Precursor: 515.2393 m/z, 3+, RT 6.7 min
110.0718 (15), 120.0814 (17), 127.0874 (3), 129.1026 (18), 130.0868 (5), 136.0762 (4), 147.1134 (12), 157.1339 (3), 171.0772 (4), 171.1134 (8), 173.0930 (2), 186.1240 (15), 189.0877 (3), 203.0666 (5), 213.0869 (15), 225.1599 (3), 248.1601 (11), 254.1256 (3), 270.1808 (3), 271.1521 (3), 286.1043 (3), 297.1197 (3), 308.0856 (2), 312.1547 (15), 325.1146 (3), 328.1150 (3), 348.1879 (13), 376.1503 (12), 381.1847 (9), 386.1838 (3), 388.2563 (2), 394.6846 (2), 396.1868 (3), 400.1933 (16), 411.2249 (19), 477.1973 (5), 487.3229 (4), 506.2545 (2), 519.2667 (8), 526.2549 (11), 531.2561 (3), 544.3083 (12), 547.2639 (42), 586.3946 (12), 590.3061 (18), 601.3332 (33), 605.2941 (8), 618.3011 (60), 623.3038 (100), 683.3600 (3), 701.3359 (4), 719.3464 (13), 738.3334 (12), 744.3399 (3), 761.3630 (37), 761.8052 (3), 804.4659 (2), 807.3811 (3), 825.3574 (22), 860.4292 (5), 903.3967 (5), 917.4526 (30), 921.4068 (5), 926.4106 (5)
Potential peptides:
- NREFATSDPDYTK - 99%
Modifications: none
Elemental formula: C66H98N18O25
Error: +0.7 ppm
Share of listed intensity explained: 67%
Bonds covered: 11 of 12
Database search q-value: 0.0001
Peak assignments: 120.0814 (imm F); 129.1026 (y(1)-H2O); 130.0868 (y(1)-NH3); 136.0762 (imm Y); 147.1134 (y(1)); 171.0772 (internal-TS-H2O); 173.0930 (internal-AT); 189.0877 (internal-TS); 203.0666 (internal-SD); 213.0869 (internal-DP); 248.1601 (y(2)); 254.1256 (b(2)-NH3); 271.1521 (b(2)); 312.1547 (y(5)^2+); 328.1150 (internal-DPD); 376.1503 (internal-PDY); 394.6846 (b(7)-H2O^2+); 400.1933 (b(3)); 411.2249 (y(3)); 477.1973 (internal-PDYT); 519.2667 (a(4)); 526.2549 (y(4)); 547.2639 (b(4)); 590.3061 (a(5)); 605.2941 (y(5)-H2O); 618.3011 (b(5)); 623.3038 (y(5)); 701.3359 (b(6)-H2O); 719.3464 (b(6)); 738.3334 (y(6)); 825.3574 (y(7)); 903.3967 (b(8)-H2O); 921.4068 (b(8)); 926.4106 (y(8))
Likely interfering peptide: IGVC[+57.0215]GPVGSGK [z=2] - 171.1134 (b(2)); 270.1808 (b(3)); 348.1879 (y(4)); 544.3083 (y(6)); 601.3332 (y(7)); 683.3600 (b(7)); 761.3630 (y(8)); 860.4292 (y(9)); 917.4526 (y(10))

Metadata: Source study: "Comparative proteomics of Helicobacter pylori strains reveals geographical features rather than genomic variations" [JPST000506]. The sample: organism: Helicobacter pylori. Proteolysis was carried out with trypsin.